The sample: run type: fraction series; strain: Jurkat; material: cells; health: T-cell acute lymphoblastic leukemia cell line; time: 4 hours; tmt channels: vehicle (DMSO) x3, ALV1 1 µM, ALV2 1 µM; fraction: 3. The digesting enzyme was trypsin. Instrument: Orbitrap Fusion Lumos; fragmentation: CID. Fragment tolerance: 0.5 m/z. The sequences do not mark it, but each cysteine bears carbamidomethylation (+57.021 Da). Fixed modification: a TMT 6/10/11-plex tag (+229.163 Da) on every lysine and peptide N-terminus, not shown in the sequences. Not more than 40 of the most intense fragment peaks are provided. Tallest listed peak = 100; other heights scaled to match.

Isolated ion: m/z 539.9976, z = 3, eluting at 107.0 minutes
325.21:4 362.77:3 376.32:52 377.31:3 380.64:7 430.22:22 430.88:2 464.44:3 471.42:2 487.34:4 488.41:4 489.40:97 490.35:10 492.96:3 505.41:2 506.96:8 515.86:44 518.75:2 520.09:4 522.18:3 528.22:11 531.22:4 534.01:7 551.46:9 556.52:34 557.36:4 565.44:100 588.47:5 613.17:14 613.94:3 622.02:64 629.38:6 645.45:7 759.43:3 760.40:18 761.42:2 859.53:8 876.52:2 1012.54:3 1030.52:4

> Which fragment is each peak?
y1 at 376.32; y2 at 489.40; y3 at 588.47; y4 at 645.45; y5 at 759.43; b4 at 629.38; b5 at 760.40; b6 at 859.53; b7++ at 487.34; b8 at 1030.52; b8++ at 515.86; b9++ at 565.44; b10++ at 622.02; y2-H2O at 471.42; b8-H2O at 1012.54; b9-H2O++ at 556.52; b10-H2O++ at 613.17; b6++ or y6++ at 430.22; y1 isotope at 377.31; y2 isotope at 490.35; b5 isotope at 761.42

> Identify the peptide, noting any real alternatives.
- QSALMVNGVLK	near certain, 99%

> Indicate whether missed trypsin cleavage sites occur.
Missed cleavages: none.

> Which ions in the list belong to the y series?
y1, y2, y3, y4 and y5.

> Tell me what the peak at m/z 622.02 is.
Assignment for m/z 622.02: b10++, i.e. the first 10 residues (QSALMVNGVL), charge 2+.

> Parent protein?
SWI/SNF-related matrix-associated actin-dependent regulator of chromatin subfamily A member 4 (SMARCA4, P51532), residues 745 to 755.